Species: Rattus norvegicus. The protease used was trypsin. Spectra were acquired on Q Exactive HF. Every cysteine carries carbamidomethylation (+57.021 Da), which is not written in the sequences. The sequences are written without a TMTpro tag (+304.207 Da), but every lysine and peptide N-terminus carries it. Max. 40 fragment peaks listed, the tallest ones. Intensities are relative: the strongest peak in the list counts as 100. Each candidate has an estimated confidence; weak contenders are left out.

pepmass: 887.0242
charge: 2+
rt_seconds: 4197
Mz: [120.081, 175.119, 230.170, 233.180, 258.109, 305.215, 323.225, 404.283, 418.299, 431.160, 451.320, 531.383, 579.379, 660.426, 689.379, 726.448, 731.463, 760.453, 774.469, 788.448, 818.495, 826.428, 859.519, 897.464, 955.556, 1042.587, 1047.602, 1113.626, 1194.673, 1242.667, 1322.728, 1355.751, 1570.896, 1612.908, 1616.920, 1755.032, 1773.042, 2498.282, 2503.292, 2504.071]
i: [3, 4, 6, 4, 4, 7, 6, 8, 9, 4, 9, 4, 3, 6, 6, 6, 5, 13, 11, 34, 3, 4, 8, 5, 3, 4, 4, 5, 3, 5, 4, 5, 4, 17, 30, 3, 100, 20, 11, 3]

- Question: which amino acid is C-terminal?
  Lysine, K.

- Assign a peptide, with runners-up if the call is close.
    LLEASTQFQK, 99%

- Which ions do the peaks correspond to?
  precursor at 1773.04 | b1 at 418.30 | y1 at 451.32 | intact tag at 305.22 | b3 at 660.43 | y3 at 726.45 | y7 at 1113.63 | y9 at 1355.75 | y8 at 1242.67 | b4 at 731.46 | b7 at 1047.60 | y6 at 1042.59 | b2 at 531.38 | b9 at 1322.73 | y5 at 955.56 | b8 at 1194.67 | y2 at 579.38 | imm. F at 120.08 | b5 at 818.50

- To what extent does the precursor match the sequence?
  theoretical_mz=887.0237; error=+0.5 ppm.

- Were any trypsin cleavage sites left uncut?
  No.

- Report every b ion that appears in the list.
  b1, b2, b3, b4, b5, b7, b8 and b9.